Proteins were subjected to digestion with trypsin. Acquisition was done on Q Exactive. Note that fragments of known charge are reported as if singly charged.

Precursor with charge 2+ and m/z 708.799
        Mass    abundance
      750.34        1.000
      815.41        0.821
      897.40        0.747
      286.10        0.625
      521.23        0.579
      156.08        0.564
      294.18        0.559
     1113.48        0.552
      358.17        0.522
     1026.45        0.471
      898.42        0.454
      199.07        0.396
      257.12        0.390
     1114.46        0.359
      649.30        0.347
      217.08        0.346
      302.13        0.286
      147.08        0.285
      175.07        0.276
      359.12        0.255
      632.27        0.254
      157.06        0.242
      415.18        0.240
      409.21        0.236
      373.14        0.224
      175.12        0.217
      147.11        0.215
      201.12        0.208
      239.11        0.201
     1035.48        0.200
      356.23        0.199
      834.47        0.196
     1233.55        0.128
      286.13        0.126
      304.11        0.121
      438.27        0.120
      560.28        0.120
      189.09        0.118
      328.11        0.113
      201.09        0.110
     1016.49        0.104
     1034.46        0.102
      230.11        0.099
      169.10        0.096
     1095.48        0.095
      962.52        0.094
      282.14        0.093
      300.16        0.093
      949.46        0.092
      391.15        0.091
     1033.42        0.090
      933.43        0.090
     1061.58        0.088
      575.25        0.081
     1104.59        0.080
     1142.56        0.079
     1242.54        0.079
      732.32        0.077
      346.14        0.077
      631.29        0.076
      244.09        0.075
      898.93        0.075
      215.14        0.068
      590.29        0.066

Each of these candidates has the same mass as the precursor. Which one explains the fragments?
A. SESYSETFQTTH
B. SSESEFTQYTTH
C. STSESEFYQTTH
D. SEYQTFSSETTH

Option B. Matched fragment ions of the b and y series: 6 for A, 11 for B, 5 for C and 4 for D.

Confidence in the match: confident
Fragment matches: a2 147.08 | y1 156.08 | b2-H2O 157.06 | b2 175.07 | internal SE-CO 189.09 | internal SE-H2O 199.07 | internal SE 217.08 | internal TQ 230.11 | y2-H2O 239.11 | y2 257.12 | b3-H2O 286.10 | b3 304.11 | y3 358.17 | b4-H2O 373.14 | b4 391.15 | y4 521.23 | y5-H2O 631.29 | y5-NH3 632.27 | y6 750.34 | y7 897.40 | y8 1026.45 | y9-H2O 1095.48 | y9 1113.48